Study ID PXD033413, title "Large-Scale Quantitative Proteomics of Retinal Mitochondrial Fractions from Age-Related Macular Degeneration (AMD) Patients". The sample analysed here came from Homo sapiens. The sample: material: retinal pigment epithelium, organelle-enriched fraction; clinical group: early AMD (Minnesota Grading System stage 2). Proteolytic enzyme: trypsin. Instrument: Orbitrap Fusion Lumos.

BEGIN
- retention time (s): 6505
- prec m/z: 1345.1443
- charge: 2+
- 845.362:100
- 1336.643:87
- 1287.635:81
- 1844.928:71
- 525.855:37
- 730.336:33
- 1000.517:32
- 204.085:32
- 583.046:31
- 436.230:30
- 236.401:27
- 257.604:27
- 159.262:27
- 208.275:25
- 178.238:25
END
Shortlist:
  DSEELRDPAGPGTLIMATGVQDFNR (0.60)
Measured neutral mass: 2688.274 Da
Identified fragments: y3 +FNR = 436.230, y18 = 1844.928, y24²⁺ = 1287.635, b6 = 730.336, b7 +D = 845.362, prec-NH3²⁺ = 1336.643